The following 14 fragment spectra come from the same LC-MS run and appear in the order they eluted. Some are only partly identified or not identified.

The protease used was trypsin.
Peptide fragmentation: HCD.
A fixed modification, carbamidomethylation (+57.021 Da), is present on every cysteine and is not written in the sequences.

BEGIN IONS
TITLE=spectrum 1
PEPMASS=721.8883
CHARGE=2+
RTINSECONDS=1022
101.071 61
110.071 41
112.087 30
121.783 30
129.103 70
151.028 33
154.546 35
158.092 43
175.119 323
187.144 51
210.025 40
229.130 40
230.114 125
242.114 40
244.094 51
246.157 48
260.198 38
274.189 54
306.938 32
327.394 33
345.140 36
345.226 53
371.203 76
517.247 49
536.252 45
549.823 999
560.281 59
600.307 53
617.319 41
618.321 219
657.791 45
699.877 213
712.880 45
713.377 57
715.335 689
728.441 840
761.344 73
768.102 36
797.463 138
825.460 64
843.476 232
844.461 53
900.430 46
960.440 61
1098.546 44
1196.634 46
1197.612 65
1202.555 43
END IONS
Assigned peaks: 549.823 y10++ | 728.441 y7 | 715.335 b6 | 175.119 y1 | 843.476 y8 | 230.114 b2 | 371.203 int(DVR) | 1197.612 b11 | 101.071 imm. Q | 713.377 precursor-NH3++ | 600.307 b5 | 345.226 y3 | 244.094 int(QD) | 246.157 y2 | 900.430 b8 | 1196.634 y11-NH3 | 712.880 precursor-H2O++ | 1098.546 b10 | 158.092 y1-NH3 | 229.130 y2-NH3 | 345.140 b3 | 112.087 imm. R-NH3
Rank 1: TQDVRN(deam)GQVVVAR, 99%
Modified residues: deamidation on N6; Neutral mass: 1441.762 Da

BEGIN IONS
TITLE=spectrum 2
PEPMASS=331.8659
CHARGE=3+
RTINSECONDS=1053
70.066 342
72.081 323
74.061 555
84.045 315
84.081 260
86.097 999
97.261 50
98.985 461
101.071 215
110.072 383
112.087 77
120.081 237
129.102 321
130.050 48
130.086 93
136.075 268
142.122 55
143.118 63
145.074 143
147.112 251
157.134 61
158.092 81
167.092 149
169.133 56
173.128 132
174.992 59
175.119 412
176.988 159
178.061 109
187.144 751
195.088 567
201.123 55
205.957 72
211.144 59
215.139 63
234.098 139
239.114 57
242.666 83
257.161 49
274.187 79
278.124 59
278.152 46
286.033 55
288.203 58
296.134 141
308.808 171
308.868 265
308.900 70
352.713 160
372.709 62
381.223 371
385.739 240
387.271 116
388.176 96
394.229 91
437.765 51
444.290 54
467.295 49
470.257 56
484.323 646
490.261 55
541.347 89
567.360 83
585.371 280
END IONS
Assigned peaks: 86.097 imm. L/I | 187.144 a2 | 484.323 y4 | 195.088 int(GH) | 74.061 a1 | 175.119 y1 | 110.072 imm. H | 381.223 y7-H2O++ | 70.066 imm. P | 72.081 imm. V | 585.371 y5 | 352.713 y6-H2O++ | 167.092 int(GH-CO) | 296.134 int(GHT) | 387.271 y3 | 242.666 y4++ | 567.360 y5-H2O | 158.092 y1-NH3 | 274.187 y2 | 112.087 imm. R-NH3 | 215.139 b2 | 211.144 int(PL) | 278.124 int(GHT-H2O) | 239.114 int(HT) | 437.765 y8-H2O++ | 257.161 y2-NH3 | 467.295 y4-NH3
Rank 1: TIGHTPLVR, 99%
Modified residues: none; Neutral mass: 992.576 Da

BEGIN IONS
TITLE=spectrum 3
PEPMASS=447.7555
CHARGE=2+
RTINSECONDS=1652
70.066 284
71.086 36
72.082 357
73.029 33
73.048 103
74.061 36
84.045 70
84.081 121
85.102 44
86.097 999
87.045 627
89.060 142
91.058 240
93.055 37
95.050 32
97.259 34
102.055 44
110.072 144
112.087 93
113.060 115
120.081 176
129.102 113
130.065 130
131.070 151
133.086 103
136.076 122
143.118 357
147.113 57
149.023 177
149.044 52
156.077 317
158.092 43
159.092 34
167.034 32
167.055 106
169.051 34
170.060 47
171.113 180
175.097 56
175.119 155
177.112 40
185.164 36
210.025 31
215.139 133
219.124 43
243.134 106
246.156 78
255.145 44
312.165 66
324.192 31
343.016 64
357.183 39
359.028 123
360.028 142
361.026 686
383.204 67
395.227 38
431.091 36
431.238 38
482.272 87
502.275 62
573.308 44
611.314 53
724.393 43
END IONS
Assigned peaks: 86.097 imm. L/I | 72.082 imm. V | 143.118 a2 | 156.077 y1 | 171.113 b2 | 110.072 imm. H | 482.272 y5 | 84.045 imm. E-H2O | 383.204 y4 | 312.165 y3 | 611.314 y6 | 255.145 y2 | 102.055 imm. E | 724.393 y7 | 395.227 b4-H2O
Rank 1: AVLEVAGVH, 95%
Modified residues: none; Neutral mass: 893.496 Da

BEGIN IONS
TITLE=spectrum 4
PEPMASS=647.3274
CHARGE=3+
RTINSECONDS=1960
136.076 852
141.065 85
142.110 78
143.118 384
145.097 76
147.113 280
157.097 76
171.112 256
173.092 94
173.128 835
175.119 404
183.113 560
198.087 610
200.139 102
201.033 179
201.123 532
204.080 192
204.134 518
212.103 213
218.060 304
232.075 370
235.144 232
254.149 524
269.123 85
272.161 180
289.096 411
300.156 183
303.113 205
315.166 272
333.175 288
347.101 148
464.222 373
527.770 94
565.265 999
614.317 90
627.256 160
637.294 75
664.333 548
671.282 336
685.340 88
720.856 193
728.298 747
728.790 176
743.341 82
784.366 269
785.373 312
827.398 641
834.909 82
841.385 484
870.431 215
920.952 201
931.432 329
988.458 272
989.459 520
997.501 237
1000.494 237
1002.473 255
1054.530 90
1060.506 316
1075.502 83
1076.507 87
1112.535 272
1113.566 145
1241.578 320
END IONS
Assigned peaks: none
Rank 1: unassigned
Neutral mass: 1938.960 Da

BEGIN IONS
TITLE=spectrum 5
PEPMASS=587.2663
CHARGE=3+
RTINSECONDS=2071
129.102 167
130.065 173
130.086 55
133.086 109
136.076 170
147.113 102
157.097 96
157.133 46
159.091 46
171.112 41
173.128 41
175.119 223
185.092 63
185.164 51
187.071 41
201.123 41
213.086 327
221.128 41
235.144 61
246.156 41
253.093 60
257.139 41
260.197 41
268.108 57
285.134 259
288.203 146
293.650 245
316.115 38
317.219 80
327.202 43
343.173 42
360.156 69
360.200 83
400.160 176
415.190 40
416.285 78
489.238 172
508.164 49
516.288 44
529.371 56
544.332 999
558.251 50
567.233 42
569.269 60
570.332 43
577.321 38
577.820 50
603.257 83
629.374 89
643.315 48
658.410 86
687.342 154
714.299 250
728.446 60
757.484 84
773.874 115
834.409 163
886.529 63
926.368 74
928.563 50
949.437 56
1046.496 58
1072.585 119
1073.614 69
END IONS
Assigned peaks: none
Rank 1: unidentified
Neutral mass: 1758.777 Da

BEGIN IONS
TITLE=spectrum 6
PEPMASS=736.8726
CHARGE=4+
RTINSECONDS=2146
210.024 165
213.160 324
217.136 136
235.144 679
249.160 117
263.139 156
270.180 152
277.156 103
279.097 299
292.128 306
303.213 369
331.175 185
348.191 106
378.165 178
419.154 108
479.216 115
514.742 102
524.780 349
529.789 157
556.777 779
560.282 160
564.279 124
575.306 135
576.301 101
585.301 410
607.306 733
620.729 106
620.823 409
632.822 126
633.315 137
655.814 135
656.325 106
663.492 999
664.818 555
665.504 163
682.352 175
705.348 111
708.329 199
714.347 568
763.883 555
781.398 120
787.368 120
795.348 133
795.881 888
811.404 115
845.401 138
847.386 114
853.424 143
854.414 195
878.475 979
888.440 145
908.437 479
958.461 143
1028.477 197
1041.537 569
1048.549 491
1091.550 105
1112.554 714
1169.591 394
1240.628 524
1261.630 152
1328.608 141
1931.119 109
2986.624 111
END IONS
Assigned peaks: 878.475 b9 | 795.881 y13++ | 556.777 y9++ | 607.306 y10++ | 1112.554 y9 | 235.144 int(YV-CO) | 1041.537 b10 | 714.347 y12++ | 763.883 y13-CH4SO++ | 664.818 y11++ | 1240.628 b12 | 1048.549 y9-CH4SO | 585.301 b11++ | 620.823 b12++ | 1169.591 b11 | 303.213 y2 | 524.780 y9-CH4SO++ | 213.160 b2 | 292.128 int(YQ) | 708.329 y5 | 854.414 y22+++ | 378.165 int(YVD) | 682.352 y12-CH4SO++ | 263.139 int(YV) | 270.180 b3 | 958.461 y7 | 1328.608 y11 | 845.401 y6 | 655.814 y11-H2O++ | 575.306 y10-CH4SO++ | 787.368 y13-NH3++ | 781.398 y6-CH4SO | 249.160 int(IY-CO) | 479.216 int(YVDT) | 705.348 y12-H2O++ | 348.191 int(AIY) | 277.156 int(IY) | 576.301 b11-H2O++
Rank 1: IVGIHTEGAYQAIYVDTPGLHM(ox)EEKR isolated at M+1, 99%
Modified residues: oxidation on M22; Neutral mass: 2943.461 Da (M+1 peak)

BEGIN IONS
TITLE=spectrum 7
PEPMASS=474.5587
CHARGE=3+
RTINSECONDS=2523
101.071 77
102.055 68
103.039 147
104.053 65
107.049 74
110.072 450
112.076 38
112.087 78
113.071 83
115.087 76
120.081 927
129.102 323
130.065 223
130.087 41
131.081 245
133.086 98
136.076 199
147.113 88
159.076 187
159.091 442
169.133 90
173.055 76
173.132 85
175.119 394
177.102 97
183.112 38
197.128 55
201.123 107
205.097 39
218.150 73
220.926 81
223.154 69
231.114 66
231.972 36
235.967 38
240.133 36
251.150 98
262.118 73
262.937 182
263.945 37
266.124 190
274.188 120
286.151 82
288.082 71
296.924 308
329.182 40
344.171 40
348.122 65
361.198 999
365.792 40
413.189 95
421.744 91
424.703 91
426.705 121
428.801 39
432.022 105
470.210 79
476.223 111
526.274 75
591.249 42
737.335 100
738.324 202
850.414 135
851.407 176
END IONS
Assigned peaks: 361.198 y2 | 120.081 imm. F | 110.072 imm. H | 159.091 imm. W | 175.119 y1 | 131.081 a2 | 738.324 y5 | 266.124 int(GAH) | 159.076 b2 | 851.407 y6 | 476.223 y3 | 251.150 int(HL) | 177.102 int(GF-CO) | 112.087 imm. R-NH3 | 262.118 int(GFG) | 223.154 int(HL-CO) | 591.249 y4 | 344.171 y2-NH3 | 205.097 int(GF)
Rank 1: TGFGAHLFN(deam)DWR, 99%
Modified residues: deamidation on N9; Neutral mass: 1420.654 Da

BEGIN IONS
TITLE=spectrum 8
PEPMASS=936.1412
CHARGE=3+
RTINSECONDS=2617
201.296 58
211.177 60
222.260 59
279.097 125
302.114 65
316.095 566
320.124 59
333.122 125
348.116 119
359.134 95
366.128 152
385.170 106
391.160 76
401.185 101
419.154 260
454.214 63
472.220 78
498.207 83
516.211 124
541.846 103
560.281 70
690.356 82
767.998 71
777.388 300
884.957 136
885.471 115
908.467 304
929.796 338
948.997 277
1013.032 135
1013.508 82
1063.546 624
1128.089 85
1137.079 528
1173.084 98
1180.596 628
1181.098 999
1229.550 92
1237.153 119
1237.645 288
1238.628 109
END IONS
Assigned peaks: 1181.098 y20++ iso1 | 1180.596 y20++ | 1063.546 y18++ | 316.095 b3-NH3 | 1137.079 y19++ | 929.796 precursor-H2O+++ | 1237.645 y21++ iso1 | 948.997 y16++ | 884.957 y15++ | 1013.032 y17++ | 333.122 b3 | 516.211 b5-NH3 | 1237.153 y21++ | 541.846 y9++ | 1128.089 y19-H2O++
Rank 1: QGM(ox)ISFTQQNEQEADRIGIQVLQR isolated at M+1, 90%
Modified residues: oxidation on M3; Neutral mass: 2805.402 Da (M+1 peak)

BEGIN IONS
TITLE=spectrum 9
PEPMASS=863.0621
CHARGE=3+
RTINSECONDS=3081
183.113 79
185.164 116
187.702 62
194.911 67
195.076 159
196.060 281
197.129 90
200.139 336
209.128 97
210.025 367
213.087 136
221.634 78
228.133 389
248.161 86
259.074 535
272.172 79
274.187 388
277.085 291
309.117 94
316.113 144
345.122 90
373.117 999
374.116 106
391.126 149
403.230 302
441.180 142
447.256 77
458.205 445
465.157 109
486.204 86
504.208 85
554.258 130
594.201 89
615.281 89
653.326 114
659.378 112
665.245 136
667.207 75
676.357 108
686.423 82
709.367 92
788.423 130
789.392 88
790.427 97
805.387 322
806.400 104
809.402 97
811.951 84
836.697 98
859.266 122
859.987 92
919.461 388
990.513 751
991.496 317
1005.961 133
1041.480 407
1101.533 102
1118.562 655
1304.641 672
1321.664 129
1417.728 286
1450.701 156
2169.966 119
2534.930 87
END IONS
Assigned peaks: 373.117 b3-H2O | 990.513 y8 | 1304.641 y10 | 1118.562 y9 | 259.074 b2-H2O | 1041.480 y17++ | 228.133 int(NI) | 274.187 y2 | 919.461 y7 | 200.139 int(NI-CO) | 277.085 b2 | 1417.728 y11 | 391.126 b3 | 316.113 int(DAE) | 213.087 b2-CH4SO | 1005.961 y16++ | 788.423 y6 | 659.378 y5 | 465.157 int(ADYD) | 1101.533 y9-NH3 | 809.402 y13++ | 709.367 y11++ | 486.204 b4-H2O | 504.208 b4
Rank 1: EM(ox)NIADYDAELWQAMEQEKVR isolated at M+2, 99%
Modified residues: oxidation on M2; Neutral mass: 2586.164 Da (M+2 peak)

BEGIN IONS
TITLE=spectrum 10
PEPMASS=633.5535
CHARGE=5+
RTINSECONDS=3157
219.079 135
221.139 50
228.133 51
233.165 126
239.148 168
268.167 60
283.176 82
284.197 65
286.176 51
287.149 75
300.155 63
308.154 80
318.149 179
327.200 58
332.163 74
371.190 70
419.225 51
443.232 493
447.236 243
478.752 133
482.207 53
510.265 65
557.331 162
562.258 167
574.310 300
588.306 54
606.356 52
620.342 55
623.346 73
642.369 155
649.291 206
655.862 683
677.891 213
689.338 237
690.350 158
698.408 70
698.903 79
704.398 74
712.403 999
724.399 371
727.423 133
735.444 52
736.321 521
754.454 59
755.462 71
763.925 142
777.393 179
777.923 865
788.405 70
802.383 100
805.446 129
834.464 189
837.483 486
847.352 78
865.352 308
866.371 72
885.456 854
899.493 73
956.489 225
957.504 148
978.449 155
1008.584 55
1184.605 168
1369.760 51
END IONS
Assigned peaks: 885.456 y7 | 443.232 y7++ | 574.310 y4 | 689.338 y5 | 956.489 y8 | 1184.605 y10 | 478.752 y8++ | 788.405 y6 | 284.197 int(LVA) | 300.155 int(AID) | 268.167 int(APV) | 286.176 int(ALT)
Rank 1: AVMALTALAPERIDQLVAIDIAPVDYHVR isolated at M+3, 60%; other, 40%
Neutral mass: 3162.731 Da (M+3 peak)

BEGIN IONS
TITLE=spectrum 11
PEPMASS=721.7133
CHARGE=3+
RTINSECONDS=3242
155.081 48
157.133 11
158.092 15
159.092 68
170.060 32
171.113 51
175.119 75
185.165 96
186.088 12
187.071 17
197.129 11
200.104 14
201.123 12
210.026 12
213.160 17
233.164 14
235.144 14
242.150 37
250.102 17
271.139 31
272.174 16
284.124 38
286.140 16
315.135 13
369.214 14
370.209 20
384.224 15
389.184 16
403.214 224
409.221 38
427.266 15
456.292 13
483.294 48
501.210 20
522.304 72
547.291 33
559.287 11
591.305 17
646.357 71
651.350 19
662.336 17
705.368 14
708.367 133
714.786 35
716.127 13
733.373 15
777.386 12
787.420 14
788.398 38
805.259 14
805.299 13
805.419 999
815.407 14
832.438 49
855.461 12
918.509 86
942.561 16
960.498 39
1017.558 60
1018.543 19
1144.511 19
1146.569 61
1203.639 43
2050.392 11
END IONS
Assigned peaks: none
Rank 1: unassigned
Neutral mass: 2162.118 Da

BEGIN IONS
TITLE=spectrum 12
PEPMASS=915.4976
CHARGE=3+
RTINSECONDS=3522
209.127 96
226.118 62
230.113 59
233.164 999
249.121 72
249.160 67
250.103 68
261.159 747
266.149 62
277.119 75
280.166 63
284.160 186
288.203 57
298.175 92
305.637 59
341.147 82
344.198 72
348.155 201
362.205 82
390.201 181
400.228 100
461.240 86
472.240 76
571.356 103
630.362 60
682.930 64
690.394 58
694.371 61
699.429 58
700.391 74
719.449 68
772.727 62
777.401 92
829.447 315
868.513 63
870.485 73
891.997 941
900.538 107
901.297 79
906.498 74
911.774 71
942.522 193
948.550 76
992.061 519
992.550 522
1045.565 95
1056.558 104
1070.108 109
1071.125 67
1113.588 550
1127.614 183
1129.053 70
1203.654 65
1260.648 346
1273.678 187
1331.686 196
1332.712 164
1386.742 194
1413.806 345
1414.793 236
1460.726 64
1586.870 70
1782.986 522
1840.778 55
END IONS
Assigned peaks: 233.164 a2 | 891.997 y16++ | 261.159 b2 | 1782.986 y16 | 992.061 y18++ | 1386.742 y12 | 1273.678 y11 | 1127.614 y21++ | 1070.108 y20++ | 1045.565 y9 | 298.175 int(SIP) | 362.205 b3 | 948.550 y17++ | 249.121 int(FT) | 344.198 b3-H2O | 1586.870 y14 | 280.166 int(SIP-H2O) | 230.113 int(TQ)
Rank 1: IFTEDGVSIPVTVIEVEAN(deam)RVTQVK, 50%; IFTEDGVSIPVTVIEVEANRVTQ(deam)VK, 30%; other, 20%
The site of the modification is ambiguous.
Neutral mass: 2743.471 Da

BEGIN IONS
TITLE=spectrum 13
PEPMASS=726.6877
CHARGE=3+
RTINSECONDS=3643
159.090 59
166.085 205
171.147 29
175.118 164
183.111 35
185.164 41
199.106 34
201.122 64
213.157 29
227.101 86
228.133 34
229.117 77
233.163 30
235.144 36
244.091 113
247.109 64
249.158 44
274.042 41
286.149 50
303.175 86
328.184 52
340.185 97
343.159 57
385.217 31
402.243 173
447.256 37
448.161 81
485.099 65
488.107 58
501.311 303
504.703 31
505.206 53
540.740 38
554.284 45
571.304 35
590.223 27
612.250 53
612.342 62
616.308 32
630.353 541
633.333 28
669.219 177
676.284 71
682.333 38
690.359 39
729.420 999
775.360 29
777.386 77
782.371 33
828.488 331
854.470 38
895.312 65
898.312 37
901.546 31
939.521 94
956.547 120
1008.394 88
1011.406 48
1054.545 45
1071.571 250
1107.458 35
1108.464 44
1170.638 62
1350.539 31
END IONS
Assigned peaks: 729.420 y6 | 630.353 y5 | 828.488 y7 | 501.311 y4 | 1071.571 y9 | 402.243 y3 | 175.118 y1 | 956.547 y8 | 244.091 int(DQ) | 939.521 y8-NH3 | 1008.394 b9 | 303.175 y2 | 229.117 int(VE) | 895.312 b8 | 247.109 b2 | 201.122 int(VE-CO) | 1170.638 y10 | 612.342 y5-H2O | 343.159 int(VDQ) | 328.184 int(LVD) | 286.149 y2-NH3 | 1054.545 y9-NH3 | 1108.464 b10 iso1 | 185.164 int(LV-CO) | 1107.458 b10 | 183.111 b2-CH4SO | 228.133 int(QV) | 616.308 b6 | 385.217 y3-NH3 | 1350.539 b12 | 213.157 int(LV)
Rank 1: VM(ox)GQALPELVDQVVEVVQR and an iron(III) ion in place of three protons (+52.911 Da), position not fixed by the fragments, 90%
Neutral mass: 2177.041 Da

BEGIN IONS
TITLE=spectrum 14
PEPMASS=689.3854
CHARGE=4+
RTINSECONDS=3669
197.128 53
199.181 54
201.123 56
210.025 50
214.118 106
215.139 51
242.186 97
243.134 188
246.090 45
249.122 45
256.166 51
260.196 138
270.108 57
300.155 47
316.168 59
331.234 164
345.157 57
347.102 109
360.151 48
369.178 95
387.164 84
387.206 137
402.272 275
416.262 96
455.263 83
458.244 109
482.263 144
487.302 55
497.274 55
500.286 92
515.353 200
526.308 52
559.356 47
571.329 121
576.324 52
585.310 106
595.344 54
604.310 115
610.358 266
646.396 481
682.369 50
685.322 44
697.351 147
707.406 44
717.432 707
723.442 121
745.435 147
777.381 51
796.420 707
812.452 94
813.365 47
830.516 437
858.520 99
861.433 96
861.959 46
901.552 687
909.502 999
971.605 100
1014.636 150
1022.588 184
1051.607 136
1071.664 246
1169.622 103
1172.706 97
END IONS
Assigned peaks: 909.502 b9 | 796.420 b8 | 717.432 y7 | 901.552 y9 | 646.396 y6 | 830.516 y8 | 402.272 y4 | 1071.664 y11 | 515.353 y5 | 243.134 int(EI) | 1022.588 b10 | 331.234 y3 | 1014.636 y10 | 697.351 b7 | 482.263 int(PGDVL) | 260.196 y2 | 387.206 int(ALAM) | 1172.706 y12 | 242.186 y2-H2O | 861.433 b18-H2O++ | 369.178 int(PGDV) | 316.168 int(LAM) | 270.108 int(PGD) | 595.344 int(PGDVLI) | 576.324 b11++ | 256.166 int(ALA) | 215.139 int(EI-CO) | 360.151 int(TSGN) | 300.155 b3
Rank 1: GEIKPGDVLIEATSGNTGIALAMIAALK isolated at M+1, 98%
Modified residues: none; Neutral mass: 2753.512 Da (M+1 peak)